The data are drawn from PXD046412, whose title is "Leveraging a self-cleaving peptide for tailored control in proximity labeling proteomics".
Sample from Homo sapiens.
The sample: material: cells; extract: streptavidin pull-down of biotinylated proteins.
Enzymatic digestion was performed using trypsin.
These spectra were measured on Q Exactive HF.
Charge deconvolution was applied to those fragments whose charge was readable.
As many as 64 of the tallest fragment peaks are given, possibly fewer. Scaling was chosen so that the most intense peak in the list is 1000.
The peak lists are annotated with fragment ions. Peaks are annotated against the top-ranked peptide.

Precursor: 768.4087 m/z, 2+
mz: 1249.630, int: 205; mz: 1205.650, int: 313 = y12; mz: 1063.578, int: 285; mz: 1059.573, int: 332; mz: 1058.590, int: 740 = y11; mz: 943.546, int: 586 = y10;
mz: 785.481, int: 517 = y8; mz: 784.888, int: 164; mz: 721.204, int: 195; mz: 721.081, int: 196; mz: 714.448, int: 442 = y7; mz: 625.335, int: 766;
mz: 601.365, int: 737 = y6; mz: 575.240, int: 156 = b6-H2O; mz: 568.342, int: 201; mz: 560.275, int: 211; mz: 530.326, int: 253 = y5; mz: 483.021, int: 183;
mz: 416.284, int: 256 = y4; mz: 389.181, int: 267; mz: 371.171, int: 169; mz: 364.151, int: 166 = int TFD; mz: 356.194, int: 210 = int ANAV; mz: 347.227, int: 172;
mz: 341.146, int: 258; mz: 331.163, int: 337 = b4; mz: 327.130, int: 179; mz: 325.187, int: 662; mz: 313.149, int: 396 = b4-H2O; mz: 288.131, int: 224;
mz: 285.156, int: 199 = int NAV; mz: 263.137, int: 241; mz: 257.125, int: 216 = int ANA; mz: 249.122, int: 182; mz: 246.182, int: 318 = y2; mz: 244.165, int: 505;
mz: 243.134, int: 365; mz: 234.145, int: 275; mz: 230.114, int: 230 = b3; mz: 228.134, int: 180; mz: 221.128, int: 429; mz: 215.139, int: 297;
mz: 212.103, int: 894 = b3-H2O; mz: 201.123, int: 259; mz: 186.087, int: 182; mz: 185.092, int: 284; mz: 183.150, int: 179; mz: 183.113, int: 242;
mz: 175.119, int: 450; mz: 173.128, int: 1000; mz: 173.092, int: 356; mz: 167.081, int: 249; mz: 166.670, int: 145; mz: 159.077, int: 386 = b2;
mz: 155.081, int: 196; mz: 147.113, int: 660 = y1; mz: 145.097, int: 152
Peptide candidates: {"GTATFDGTAIANAVVK": "99%"}
PTMs: none
Chemical formula: C67H110N18O23
Monoisotopic mass: 1534.7991 Da
Precursor mass error: +2.4 ppm
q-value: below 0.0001
Organism: Homo sapiens